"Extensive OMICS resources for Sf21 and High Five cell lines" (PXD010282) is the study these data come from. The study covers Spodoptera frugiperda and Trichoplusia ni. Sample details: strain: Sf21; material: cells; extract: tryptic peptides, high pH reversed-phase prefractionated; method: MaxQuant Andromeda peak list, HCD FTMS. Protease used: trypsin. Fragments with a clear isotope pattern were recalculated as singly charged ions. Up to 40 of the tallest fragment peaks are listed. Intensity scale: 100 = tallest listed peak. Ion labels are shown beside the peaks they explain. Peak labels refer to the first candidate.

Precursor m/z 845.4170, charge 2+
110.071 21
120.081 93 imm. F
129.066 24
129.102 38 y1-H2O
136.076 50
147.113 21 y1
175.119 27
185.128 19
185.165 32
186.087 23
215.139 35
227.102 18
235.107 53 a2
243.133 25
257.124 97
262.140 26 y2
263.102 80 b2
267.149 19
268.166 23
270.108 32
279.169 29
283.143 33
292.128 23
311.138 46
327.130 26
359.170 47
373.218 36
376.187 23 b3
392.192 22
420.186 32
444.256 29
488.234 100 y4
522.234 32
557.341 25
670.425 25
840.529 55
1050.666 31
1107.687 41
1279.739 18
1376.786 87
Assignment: DFLLDEAN[+0.9840]GLLPEDK, probability 45% / something unlisted, probability 55%